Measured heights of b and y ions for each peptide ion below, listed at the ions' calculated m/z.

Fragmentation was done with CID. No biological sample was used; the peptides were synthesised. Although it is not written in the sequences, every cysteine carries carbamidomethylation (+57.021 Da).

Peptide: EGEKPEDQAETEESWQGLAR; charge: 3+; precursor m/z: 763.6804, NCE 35
    1559.634;1 b14+
    1504.703;1 y13+
    1472.602;1 b13+
    1376.644;1 y12+
    1343.560;3 b12+
    1214.517;6 b11+
    1176.564;9 y10+
    1113.469;7 b10+
    1080.496;33 y19++
    1075.517;9 y9+
    1057.961;23 b19++
    1051.985;2 y18++
    987.464;5 y17++
    984.427;8 b9+
    965.901;8 b17++
    946.474;23 y8+
    937.390;34 b16++
    913.390;7 b8+
    873.360;31 b15++
    817.432;39 y7+
    810.368;3 y14++
    785.331;3 b7+
    780.321;22 b14++
    752.855;85 y13++
    730.399;100 y6+
    672.284;19 b12++
    670.304;12 b6+
    653.307;12 y11++
    588.786;8 y10++
    557.238;5 b10++
    544.320;41 y5+
    541.262;7 b5+
    538.262;5 y9++
    473.741;7 y8++
    457.199;4 b8++
    444.209;7 b4+
    416.262;31 y4+
    409.219;5 y7++
    393.169;2 b7++
    365.703;5 y6++
    359.240;5 y3+
    316.114;1 b3+
    271.134;1 b5++
    246.156;8 y2+

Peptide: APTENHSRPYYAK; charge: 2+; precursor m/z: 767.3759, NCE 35
    1387.639;5 b12+
    1365.655;2 y11+
    1316.602;8 b11+
    1264.607;4 y10+
    1153.538;7 b10+
    1135.564;16 y9+
    1021.521;22 y8+
    990.475;2 b9+
    893.422;42 b8+
    884.462;25 y7+
    797.430;7 y6+
    694.323;100 b12++
    683.331;29 y11++
    658.805;35 b11++
    650.289;32 b6+
    641.329;39 y5+
    632.807;4 y10++
    577.273;11 b10++
    568.286;11 y9++
    544.277;4 y4+
    513.230;12 b5+
    511.264;2 y8++
    399.219;5 y6++
    399.187;5 b4+
    381.213;3 y3+
    270.145;2 b3+

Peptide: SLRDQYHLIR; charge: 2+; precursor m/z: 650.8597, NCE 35
    1213.680;3 y9+
    1126.600;71 b9+
    1100.596;2 y8+
    1013.516;24 b8+
    944.495;50 y7+
    900.432;24 b7+
    829.468;100 y6+
    763.373;15 b6+
    701.409;24 y5+
    607.344;23 y9++
    600.310;12 b5+
    563.804;27 b9++
    550.802;18 y8++
    538.346;31 y4+
    507.262;77 b8++
    472.251;76 b4+
    450.720;67 b7++
    415.238;2 y6++
    401.287;18 y3+
    382.190;2 b6++
    357.224;19 b3+
    351.208;2 y5++
    300.659;2 b5++
    288.203;11 y2+
    201.123;3 b2+